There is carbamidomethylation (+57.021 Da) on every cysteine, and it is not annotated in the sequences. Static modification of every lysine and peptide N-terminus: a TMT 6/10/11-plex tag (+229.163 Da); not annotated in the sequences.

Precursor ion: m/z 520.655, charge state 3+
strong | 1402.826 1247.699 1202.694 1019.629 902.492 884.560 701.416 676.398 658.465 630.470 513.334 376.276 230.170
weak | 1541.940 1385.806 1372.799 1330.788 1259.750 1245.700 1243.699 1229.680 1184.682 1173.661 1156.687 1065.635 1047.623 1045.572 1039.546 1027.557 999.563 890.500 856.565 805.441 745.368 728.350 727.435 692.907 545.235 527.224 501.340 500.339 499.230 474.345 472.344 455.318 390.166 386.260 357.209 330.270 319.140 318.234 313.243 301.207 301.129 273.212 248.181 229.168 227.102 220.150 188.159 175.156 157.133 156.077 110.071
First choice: AKPEYHK
Conf.: 0.99
Intensity explained: 56% | Bonds covered: 6 of 6 | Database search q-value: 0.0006 | Taxon: Mus musculus
Ions assigned: 230.170: whole tag | 902.492: y5 | 376.276: y1 | 513.334: y2 | 884.560: b4 | 630.470: a2 | 658.465: b2 | 676.398: y3 | 1019.629: a5 | 1156.687: a6 | 1047.623: b5 | 856.565: a4 | 301.207: b1 | 1259.750: y6 | 1184.682: b6 | 273.212: a1 | 110.071: imm(H) | 805.441: y4 | 527.224: int. PEYH | 390.166: int. PEY

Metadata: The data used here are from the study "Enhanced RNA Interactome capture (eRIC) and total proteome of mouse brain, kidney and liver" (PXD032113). Sample from Mus musculus. Conditions of this sample: strain: C57BL/6J; genotype: wild type. The protease here was trypsin. Spectra from Orbitrap Fusion Lumos.